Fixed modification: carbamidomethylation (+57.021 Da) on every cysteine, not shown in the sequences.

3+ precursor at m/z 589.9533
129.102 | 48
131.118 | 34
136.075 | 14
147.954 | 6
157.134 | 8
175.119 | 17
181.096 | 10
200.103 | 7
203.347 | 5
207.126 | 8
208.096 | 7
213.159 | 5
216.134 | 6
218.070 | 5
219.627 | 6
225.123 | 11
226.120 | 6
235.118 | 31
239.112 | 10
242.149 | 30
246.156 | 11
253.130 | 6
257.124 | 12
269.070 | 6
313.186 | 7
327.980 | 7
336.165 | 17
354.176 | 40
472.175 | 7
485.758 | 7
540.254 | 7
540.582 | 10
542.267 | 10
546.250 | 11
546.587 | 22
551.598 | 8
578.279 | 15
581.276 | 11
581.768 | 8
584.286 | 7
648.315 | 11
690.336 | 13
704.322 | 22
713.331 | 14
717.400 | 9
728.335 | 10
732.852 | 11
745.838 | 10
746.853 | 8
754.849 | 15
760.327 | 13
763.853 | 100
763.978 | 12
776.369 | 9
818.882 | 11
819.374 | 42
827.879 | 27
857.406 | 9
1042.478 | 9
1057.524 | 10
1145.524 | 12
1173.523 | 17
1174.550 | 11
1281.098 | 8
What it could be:
#1 IQAQEDREKGQMPHT (0.90)
Theoretical neutral mass: 1766.8370 Da; Mass error: +0.6 ppm; Neutral mass: 1766.838 Da
Interpreted peaks: 225.12 (b2-NH3), 239.11 (y2-H2O), 242.15 (b2), 257.12 (y2), 313.19 (b3), 336.17 (y3-H2O), 354.18 (y3), 542.27 (y9^2+), 728.34 (y12^2+), 754.85 (y13-H2O^2+), 763.85 (y13^2+), 818.88 (y14-H2O^2+), 819.37 (y14-NH3^2+), 827.88 (y14^2+)

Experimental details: Species in the dataset: Homo sapiens and Mus musculus. Proteins were digested with trypsin. The data come from Q Exactive.